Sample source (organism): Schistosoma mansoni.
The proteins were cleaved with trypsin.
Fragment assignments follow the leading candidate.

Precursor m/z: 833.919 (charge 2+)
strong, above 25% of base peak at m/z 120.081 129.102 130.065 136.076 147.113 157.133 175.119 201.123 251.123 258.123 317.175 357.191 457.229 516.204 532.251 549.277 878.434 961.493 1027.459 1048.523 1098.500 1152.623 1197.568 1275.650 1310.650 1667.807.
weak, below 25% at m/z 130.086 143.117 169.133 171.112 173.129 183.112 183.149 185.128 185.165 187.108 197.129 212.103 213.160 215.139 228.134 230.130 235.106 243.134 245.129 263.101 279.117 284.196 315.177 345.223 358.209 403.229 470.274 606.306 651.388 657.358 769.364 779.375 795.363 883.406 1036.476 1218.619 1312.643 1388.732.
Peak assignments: 175.12 [y1], 549.28 [y4], 769.36 [y6], 883.41 [y7], 1027.46 [y9], 1098.50 [y10], 1197.57 [y11], 1310.65 [y12], 258.12 [b2], 357.19 [b3], 470.27 [b4], 532.25 [y4-NH3], 1312.64 [b13-NH3], 230.13 [a2], 228.13 [int. VAG], 284.20 [int. AVL], 136.08 [Imm-Y]
Assignment: WAVLVAGSNGYPNYR (firm, 99%)
PTMs: none; Molecular formula: C77H111N21O21; Calculated monoisotopic mass: 1665.8263 Da; Backbone bonds with an ion: 9 of 14; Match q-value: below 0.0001; Precursor neutral mass: 1665.823 Da; Residues whose order the peaks leave open: W1-A2, G7-S8, G10-Y11, P12-Y14